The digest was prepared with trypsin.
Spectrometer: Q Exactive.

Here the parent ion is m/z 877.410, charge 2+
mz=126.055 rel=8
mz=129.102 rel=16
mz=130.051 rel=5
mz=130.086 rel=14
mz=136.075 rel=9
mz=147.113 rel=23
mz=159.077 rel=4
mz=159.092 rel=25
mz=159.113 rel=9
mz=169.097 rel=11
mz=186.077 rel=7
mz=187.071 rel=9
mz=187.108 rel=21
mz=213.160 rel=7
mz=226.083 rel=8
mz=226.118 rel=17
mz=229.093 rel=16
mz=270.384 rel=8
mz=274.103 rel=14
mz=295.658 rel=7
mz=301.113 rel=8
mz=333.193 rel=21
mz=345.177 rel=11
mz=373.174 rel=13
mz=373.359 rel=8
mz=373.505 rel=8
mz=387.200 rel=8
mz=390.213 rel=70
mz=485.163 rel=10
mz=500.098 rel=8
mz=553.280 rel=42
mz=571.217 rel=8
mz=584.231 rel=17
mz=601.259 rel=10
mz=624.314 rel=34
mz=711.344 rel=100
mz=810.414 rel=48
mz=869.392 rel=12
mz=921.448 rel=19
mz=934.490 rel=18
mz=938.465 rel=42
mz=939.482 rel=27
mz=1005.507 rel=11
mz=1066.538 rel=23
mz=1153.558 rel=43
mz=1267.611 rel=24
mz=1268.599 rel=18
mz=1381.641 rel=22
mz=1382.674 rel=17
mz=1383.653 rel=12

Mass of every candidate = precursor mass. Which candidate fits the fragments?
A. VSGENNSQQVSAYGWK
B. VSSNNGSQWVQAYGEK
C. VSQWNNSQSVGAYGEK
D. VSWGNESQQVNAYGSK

Answer: A
Compare the matched b and y ions: 15 for A, 2 for B, 4 for C and 3 for D.

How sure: 0.99
Fragment assignments: 147.113 y1, 333.193 y2, 390.213 y3, 553.280 y4, 624.314 y5, 711.344 y6, 810.414 y7, 938.465 y8, 1066.538 y9, 1153.558 y10, 1267.611 y11, 1381.641 y12, 187.108 b2, 373.174 b4, 601.259 b6, 129.102 y1-H2O, 130.086 y1-NH3, 921.448 y8-NH3, 169.097 b2-H2O, 226.118 b3-H2O, 584.231 b6-NH3, 159.113 a2, 345.177 a4, 159.077 internal SA, 187.071 internal GE, 229.093 internal NN, 274.103 internal SGE, 301.113 internal GEN, 136.075 imm(Y), 159.092 imm(W)